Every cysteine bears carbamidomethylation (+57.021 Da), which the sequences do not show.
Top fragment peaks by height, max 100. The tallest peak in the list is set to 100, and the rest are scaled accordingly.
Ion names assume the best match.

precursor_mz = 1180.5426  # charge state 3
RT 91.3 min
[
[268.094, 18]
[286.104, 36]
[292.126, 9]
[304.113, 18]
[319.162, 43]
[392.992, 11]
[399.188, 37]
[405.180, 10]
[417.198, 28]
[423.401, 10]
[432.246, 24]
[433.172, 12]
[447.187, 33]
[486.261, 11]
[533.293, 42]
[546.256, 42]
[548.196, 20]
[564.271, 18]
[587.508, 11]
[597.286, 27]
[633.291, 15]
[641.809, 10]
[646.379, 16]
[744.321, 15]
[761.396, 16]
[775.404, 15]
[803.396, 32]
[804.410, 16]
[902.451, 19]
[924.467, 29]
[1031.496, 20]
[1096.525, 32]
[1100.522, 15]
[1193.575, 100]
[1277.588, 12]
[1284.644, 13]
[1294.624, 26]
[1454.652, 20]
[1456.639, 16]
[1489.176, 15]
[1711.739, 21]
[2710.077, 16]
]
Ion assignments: [(319.162, "y3 +GDK"), (432.246, "y4 +I"), (533.293, "y5 +T"), (646.379, "y6 +L"), (761.396, "y7 +D"), (924.467, "y8 +Y"), (1096.525, "y10 +GD"), (1193.575, "y11 +P"), (597.286, "y11(2+)"), (1294.624, "y12 +T"), (1454.652, "y13 +C"), (1711.739, "y16 +GAE"), (304.113, "b3 +DTS"), (417.198, "b4 +L"), (564.271, "b5 +F"), (1277.588, "y12-NH3"), (286.104, "b3-H2O"), (399.188, "b4-H2O"), (546.256, "b5-H2O"), (405.180, "internal FGAE"), (433.172, "internal PGDY"), (447.187, "internal PGYE"), (548.196, "internal PGDYD"), (633.291, "internal PGYEVS")]
ID: DTSLFPGYEVSGIVESFGAECTPGDYDLTIGDK (probable, 90%)
Mods: only the fixed ones
Theoretical neutral mass: 3538.5974 Da
Precursor mass error: +2.4 ppm
Explained intensity: 72%
Residues whose order the peaks leave open: D1-S3, P6-F17, G18-E20, G24-D25, G31-K33

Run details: Proteins were subjected to digestion with trypsin. Fragmentation mode: HCD.